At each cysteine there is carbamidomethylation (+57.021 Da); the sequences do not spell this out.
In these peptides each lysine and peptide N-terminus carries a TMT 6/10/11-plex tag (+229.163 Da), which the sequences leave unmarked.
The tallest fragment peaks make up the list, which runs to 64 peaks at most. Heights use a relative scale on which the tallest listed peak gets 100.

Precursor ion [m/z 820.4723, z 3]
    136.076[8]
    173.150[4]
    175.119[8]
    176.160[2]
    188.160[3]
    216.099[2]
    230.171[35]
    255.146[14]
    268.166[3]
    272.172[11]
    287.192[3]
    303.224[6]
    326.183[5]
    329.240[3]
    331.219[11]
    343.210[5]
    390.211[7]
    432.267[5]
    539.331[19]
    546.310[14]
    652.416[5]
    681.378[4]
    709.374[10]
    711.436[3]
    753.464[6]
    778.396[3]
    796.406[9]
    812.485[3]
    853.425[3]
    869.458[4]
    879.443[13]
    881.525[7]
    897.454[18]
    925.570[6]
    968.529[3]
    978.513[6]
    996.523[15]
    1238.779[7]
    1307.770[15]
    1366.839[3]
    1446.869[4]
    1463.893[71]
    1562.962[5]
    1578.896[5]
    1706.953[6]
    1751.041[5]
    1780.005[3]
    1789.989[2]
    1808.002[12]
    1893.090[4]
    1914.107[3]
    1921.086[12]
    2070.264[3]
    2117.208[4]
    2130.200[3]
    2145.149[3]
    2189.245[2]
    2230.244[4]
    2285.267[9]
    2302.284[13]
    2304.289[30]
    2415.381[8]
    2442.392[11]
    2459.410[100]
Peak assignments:
- 175.119: y1 +R
- 272.172: y2 +P
- 343.210: y3 +A
- 539.331: y5 +PV
- 652.416: y6 +L
- 753.464: y7 +T
- 881.525: y8 +Q
- 1238.779: y9 +K
- 1366.839: y10 +Q
- 1463.893: y11 +P
- 1562.962: y12 +V
- 1751.041: y14 +ST
- 1914.107: y15 +Y
- 331.219: b1 +T
- 432.267: b2 +T
- 546.310: b3 +N
- 709.374: b4 +Y
- 796.406: b5 +S
- 897.454: b6 +T
- 996.523: b7 +V
- 1578.896: b10 +PQK
- 1706.953: b11 +Q
- 1808.002: b12 +T
- 1921.086: b13 +L
- 2117.208: b15 +PV
- 255.146: y2-NH3
- 326.183: y3-NH3
- 1446.869: y11-NH3
- 778.396: b5-H2O
- 879.443: b6-H2O
- 978.513: b7-H2O
- 1789.989: b12-H2O
- 303.224: a1
- 681.378: a4
- 869.458: a6
- 968.529: a7
- 1780.005: a12
- 1893.090: a13
- 2459.410: prec
- 216.099: internal TN
- 268.166: internal PVA
- 711.436: internal PQKQ
- 812.485: internal PQKQT
- 925.570: internal PQKQTL
- 136.076: imm. Y
- 230.171: tag ion
Suggested sequence: TTNYSTVPQKQTLPVAPR
Estimated probability: 99%
Also possible: nothing close
Monoisotopic mass: 2458.3950 Da; Error: +0.0 ppm; Matched intensity: 80%; From protein: Zinc finger CCCH domain-containing protein 14 (ZC3H14, Q6PJT7); Position in protein: 369-386; Precursor neutral mass: 2458.395 Da; Residues the ladder does not order: P14-V15

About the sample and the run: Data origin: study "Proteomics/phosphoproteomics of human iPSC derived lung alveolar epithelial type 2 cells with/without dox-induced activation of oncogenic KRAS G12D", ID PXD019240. This sample is of Homo sapiens origin. Recorded for this sample: strain: iPSC line with NKX2-1 GFP and SFTPC tdTomato reporters; material: iPSC-derived alveolar epithelial type 2 cells; genotype: doxycycline-inducible KRAS G12D in AAVS1; extract: whole proteome; tmt mix: doxycycline vs vehicle. Enzymatic digestion was performed using trypsin. The spectra were recorded on Q Exactive HF-X. Multiply charged fragments may be listed at their singly charged m/z, since the data were charge-deconvoluted.